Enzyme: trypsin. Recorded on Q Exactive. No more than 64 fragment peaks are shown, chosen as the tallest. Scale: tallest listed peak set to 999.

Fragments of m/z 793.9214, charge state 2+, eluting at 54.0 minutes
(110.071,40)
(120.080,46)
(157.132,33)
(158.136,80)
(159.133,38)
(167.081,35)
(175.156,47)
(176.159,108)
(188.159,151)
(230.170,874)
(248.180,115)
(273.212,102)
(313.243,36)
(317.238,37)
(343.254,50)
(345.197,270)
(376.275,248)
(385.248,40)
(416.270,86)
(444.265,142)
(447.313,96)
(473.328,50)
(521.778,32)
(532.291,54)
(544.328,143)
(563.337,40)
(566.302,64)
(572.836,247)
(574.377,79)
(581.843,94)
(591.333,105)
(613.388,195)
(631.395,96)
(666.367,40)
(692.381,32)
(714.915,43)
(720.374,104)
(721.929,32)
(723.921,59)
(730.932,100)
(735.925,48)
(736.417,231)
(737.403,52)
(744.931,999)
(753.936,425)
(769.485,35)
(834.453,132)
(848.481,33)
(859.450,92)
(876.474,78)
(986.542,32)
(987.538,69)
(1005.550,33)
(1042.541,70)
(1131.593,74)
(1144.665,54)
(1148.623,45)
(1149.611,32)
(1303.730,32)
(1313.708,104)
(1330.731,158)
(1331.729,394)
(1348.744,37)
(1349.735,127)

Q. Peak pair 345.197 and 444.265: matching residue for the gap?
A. A residue mass of 99.068, that of valine (V), matches the observed gap of 99.068.

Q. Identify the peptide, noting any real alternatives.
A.
1) (+229.16)-DVFERPS(+79.97)AK(+229.16) (secure)

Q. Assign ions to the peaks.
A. 120.080 = immonium F, 230.170 = tag ion, 345.197 = b1, 376.275 = y1, 385.248 = y5-H3PO4(2+), 416.270 = a2, 444.265 = b2, 447.313 = y2, 521.778 = b7-H3PO4(2+), 532.291 = internal VFER, 563.337 = a3, 572.836 = y8-H3PO4(2+), 591.333 = b3, 613.388 = y4-H3PO4, 692.381 = a4, 720.374 = b4, 744.931 = parent-H3PO4(2+), 769.485 = y5-H3PO4, 848.481 = a5, 859.450 = b5-NH3, 876.474 = b5, 1042.541 = b7-H3PO4, 1144.665 = y8-H3PO4

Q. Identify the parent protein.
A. Microfibrillar-associated protein 1 (MFAP1, P55081), residues 426 to 434.

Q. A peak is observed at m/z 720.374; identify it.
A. m/z 720.374 represents b4, namely the first 4 residues (DVFE), charge 1+.